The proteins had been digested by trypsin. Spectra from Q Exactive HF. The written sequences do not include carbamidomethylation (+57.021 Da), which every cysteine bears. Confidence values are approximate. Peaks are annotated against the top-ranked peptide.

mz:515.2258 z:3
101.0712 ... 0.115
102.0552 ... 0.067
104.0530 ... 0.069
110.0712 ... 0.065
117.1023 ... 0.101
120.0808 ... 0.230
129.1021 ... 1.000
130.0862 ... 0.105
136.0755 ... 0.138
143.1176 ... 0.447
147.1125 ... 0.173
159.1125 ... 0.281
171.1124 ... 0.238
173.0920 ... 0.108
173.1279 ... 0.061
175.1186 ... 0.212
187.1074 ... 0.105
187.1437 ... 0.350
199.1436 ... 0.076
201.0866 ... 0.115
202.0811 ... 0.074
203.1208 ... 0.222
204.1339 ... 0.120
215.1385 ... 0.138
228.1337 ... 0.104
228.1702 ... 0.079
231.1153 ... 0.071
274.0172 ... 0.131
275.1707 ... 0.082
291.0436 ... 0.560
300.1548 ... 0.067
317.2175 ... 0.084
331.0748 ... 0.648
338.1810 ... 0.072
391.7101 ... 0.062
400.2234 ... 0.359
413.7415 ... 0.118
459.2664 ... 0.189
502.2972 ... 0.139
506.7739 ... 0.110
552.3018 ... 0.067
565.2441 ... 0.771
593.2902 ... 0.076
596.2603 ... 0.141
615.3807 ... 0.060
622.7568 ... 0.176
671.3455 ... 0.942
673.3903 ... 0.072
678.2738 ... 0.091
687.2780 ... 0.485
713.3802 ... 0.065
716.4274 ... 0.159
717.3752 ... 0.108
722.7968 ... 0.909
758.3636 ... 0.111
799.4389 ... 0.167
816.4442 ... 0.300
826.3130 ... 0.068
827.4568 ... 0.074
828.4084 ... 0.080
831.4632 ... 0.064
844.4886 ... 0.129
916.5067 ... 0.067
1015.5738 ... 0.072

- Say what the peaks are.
  - 175.12: y1 +R
- 596.26: y4 +CNF
- 826.31: y6 +DD
- 565.24: y8(2+) +FR
- 622.76: y9(2+) +D
- 687.28: y10(2+) +E
- 722.80: y11(2+) +A
- 171.11: b2 +VA
- 300.15: b3 +E
- 678.27: y10-H2O(2+)
- 143.12: a2
- 102.06: imm. E
- 120.08: imm. F

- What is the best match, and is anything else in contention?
  VAEDFRDDCNFR, confident